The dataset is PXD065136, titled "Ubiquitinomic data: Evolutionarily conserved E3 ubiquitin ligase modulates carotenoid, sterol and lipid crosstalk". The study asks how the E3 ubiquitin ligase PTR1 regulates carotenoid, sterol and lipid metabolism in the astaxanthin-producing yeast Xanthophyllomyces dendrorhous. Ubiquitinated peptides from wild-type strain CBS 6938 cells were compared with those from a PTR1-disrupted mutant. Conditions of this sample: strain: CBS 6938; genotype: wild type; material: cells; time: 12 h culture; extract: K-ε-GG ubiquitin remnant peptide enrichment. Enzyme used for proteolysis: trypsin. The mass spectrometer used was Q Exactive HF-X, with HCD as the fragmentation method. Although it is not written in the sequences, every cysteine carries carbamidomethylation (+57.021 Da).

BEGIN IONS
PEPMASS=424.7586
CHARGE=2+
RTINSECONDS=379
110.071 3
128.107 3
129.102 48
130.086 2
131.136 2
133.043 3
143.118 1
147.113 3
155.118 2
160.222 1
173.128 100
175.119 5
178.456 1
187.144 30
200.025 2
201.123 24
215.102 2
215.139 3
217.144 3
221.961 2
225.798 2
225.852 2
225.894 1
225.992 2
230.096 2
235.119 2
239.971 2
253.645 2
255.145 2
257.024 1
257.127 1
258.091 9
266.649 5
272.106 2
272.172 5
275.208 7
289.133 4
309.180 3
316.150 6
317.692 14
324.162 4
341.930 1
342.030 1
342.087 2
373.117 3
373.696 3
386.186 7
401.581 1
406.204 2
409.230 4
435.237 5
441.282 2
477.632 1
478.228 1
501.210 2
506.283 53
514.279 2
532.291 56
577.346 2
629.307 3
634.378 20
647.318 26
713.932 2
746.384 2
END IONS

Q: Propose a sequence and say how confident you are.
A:
* TIKPHPR 0.98

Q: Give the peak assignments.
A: 506.283 = y(4) | 187.144 = a(2) | 634.378 = y(5) | 317.692 = y(5)^2+ | 272.172 = y(2) | 175.119 = y(1) | 409.230 = y(3) | 110.071 = imm. H | 215.139 = b(2) | 309.180 = y(5)-17^2+ | 255.145 = y(2)-17 | 253.645 = y(4)^2+ | 577.346 = b(5)
Probably mixed in: TVDPCKK, 2+, precursor 424.22. Ions: 147.113 = y(1) | 201.123 = b(2) | 275.208 = y(2) | 316.150 = b(3) | 435.237 = y(3) | 532.291 = y(4) | 647.318 = y(5) | 746.384 = y(6)